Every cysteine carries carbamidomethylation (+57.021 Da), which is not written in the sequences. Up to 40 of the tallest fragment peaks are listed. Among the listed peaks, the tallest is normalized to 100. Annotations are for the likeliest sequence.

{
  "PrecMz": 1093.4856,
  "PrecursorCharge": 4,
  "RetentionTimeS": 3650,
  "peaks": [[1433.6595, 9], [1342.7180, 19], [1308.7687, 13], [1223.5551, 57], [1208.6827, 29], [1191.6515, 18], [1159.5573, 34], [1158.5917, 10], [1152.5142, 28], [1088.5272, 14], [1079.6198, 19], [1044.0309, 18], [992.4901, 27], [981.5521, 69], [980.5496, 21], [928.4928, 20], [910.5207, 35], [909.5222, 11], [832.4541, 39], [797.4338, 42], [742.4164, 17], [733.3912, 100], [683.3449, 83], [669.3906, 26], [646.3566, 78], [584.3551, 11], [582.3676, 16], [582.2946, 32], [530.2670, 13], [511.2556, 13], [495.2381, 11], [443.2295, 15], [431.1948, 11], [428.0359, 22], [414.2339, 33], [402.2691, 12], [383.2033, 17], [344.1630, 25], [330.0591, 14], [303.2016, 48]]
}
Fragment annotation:
y3: 303.20
y4: 402.27
y6: 646.36
y7: 733.39
y8: 832.45
y9: 992.49
y10: 1152.51
y7-CH4SO: 669.39
y9-CH4SO: 928.49
y11-CH4SO: 1159.56
internal PM[Oxidation]V: 344.16
internal VSPM[Oxidation]: 431.19
internal PM[Oxidation]VV: 443.23
Interpretation: VSIDTSSLQYENDDLM[Oxidation]RPDFNNDDYAIACCVSPM[Oxidation]VVGK (tentative, 60%)

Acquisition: Proteins were cut into peptides with trypsin.